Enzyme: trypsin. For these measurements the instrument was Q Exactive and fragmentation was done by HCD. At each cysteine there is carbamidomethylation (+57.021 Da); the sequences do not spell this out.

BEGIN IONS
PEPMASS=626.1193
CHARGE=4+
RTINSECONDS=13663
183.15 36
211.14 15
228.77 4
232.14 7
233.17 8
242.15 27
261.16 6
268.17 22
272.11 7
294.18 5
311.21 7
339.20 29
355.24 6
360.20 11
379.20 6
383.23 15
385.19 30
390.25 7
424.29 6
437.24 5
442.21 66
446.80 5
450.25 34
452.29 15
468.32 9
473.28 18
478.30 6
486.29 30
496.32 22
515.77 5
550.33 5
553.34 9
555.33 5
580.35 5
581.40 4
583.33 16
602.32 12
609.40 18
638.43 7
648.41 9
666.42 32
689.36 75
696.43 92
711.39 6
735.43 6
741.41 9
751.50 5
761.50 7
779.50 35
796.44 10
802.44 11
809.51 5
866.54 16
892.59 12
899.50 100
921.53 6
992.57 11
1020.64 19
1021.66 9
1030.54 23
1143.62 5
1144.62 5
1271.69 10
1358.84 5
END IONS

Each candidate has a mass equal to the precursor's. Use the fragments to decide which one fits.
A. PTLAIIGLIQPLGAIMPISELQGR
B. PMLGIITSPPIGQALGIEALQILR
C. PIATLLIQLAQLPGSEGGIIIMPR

Choice A (PTLAIIGLIQPLGAIMPISELQGR). Matched b and y fragment ions: 21 for A, 1 for B and 4 for C.

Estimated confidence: 99%
What each peak is:
y2 232.14
y3 360.20
y4 473.28
y5 602.32
y6 689.36
y7 802.44
y8 899.50
y8²⁺ 450.25
y9 1030.54
y9²⁺ 515.77
y10 1143.62
y12 1271.69
y14²⁺ 741.41
b4 383.23
b5 496.32
b6 609.40
b7 666.42
b8 779.50
b9 892.59
b10 1020.64
b14 1358.84
y15-H2O²⁺ 796.44
b3-H2O 294.18
b5-H2O 478.30
b7-H2O 648.41
a4 355.24
a5 468.32
a6 581.40
a7 638.43
internal-PL-CO 183.15
internal-PL 211.14
internal-IQ 242.15
internal-PLG 268.17
internal-IQP 339.20
internal-LIQP 452.29
internal-PLGAIM 583.33
y10+i 1144.62